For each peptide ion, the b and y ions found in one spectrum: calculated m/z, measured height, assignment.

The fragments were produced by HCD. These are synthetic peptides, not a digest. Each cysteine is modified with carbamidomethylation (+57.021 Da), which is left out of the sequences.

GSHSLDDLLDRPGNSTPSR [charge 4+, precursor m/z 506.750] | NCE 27
175.119 3 y1
180.106 7 y3++
262.151 2 y2
282.120 3 b3
356.648 6 b7++
359.204 48 y3
369.152 2 b4
400.542 2 y11+++
413.190 9 b8++
460.251 3 y4
469.733 2 b9++
482.236 3 b5
486.254 10 y9++
493.239 2 b14+++
522.250 1 b15+++
543.768 81 y10++
547.283 2 y5
597.263 6 b6
600.310 100 y11++
605.297 3 b11++
656.852 6 y12++
682.334 4 b13++
712.290 34 b7
714.365 2 y13++
739.355 6 b14++
782.871 7 b15++
825.374 26 b8
828.421 1 y15++

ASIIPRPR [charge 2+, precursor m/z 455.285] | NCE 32
159.076 9 b2
175.119 16 y1
263.166 35 y4++
272.160 26 b3
319.703 21 b6++
376.250 18 y6++
385.245 4 b4
419.767 32 y7++
428.273 2 y3
525.326 100 y4
638.398 24 b6
735.451 6 b7
751.494 7 y6
838.526 3 y7

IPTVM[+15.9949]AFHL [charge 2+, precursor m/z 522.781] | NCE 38
132.102 12 y1
211.144 15 b2
269.161 100 y2
312.192 4 b3
367.189 5 y6++
416.229 18 y3
457.234 10 b8++
466.239 39 y8++
487.266 20 y4
558.296 4 b5
629.333 4 b6
634.302 25 y5
733.370 30 y6
834.418 47 y7
931.471 10 y8

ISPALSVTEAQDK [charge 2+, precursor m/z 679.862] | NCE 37
147.113 9 y1
201.123 23 b2
262.140 23 y2
298.176 3 b3
369.213 34 b4
390.198 22 y3
461.235 53 y4
482.297 3 b5
569.329 3 b6
579.804 14 y11++
590.278 22 y5
691.326 70 y6
790.394 34 y7
877.426 100 y8
990.510 64 y9
1061.547 39 y10
1158.600 15 y11
1245.632 3 y12

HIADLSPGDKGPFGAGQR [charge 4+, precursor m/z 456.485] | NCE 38
175.119 43 y1
251.150 65 b2
322.187 11 b3
360.199 25 y3
366.693 4 y7++
396.206 9 b8++
431.236 13 y4
437.214 100 b4
459.251 4 y9++
488.258 52 y5
516.765 4 y10++
545.275 14 y11++
546.278 3 b11++
550.298 41 b5
593.802 15 y12++
594.804 3 b12++
635.326 27 y6
637.330 9 b6
732.379 50 y7
734.383 3 b7
789.400 98 y8
791.405 4 b8
917.495 10 y9
1032.522 3 y10
1089.544 5 y11

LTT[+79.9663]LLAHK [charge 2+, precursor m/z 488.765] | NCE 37
147.113 20 y1
215.139 7 b2
284.172 100 y2
291.192 3 y5++
355.209 59 y3
468.293 60 y4
581.377 36 y5

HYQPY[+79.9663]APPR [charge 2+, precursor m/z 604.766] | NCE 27
175.119 2 y1
272.172 2 y2
301.130 54 b2
369.224 9 y3
390.676 8 y6++
429.188 32 b3
440.262 2 y4
536.237 2 y8++
683.291 2 y5
769.271 1 b5
780.344 100 y6
840.308 6 b6
908.403 6 y7
937.360 1 b7
1071.466 18 y8

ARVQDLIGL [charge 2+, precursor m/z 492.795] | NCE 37
132.102 22 y1
189.123 25 y2
228.146 3 b2
285.653 2 b5++
327.214 1 b3
455.272 3 b4
570.299 100 b5
683.383 51 b6
796.468 10 b7
853.489 7 b8

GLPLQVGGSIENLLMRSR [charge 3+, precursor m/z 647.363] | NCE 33
171.113 4 b2
175.119 3 y1
268.166 5 b3
445.255 5 y7++
509.777 3 y8++
566.319 2 y9++
609.835 4 y10++
638.346 12 y11++
666.856 88 y12++
716.390 81 y13++
722.420 1 b8
780.420 100 y14++
836.962 39 y15++
885.488 50 y16++
889.504 2 y7

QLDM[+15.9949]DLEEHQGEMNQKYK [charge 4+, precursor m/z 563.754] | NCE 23
242.150 12 b2
406.210 25 y6++
464.551 25 y11+++
504.212 25 b4
507.565 38 y12+++
545.259 38 y13+++
583.602 62 y14+++
632.614 38 y15+++
670.956 100 y16+++
708.651 12 y17+++
760.844 25 y12++
874.899 12 y14++

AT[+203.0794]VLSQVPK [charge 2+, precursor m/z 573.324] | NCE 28
147.113 3 y1
244.166 53 y2
343.234 18 y3
385.742 17 y7++
471.293 14 y4
558.325 75 y5
671.409 100 y6
770.477 60 y7

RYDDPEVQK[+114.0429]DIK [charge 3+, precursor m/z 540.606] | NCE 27
147.113 13 y1
260.197 30 y2
324.143 5 b5++
373.214 3 y5++
375.224 6 y3
388.664 6 b6++
422.748 10 y6++
435.199 6 b3
438.198 2 b7++
535.796 44 y8++
550.226 100 b4
617.362 26 y4
623.297 2 b9++
647.278 19 b5
680.810 13 b10++
737.352 2 b11++
745.420 45 y5
776.321 78 b6
844.489 31 y6
875.389 18 b7
973.531 4 y7
1003.448 7 b8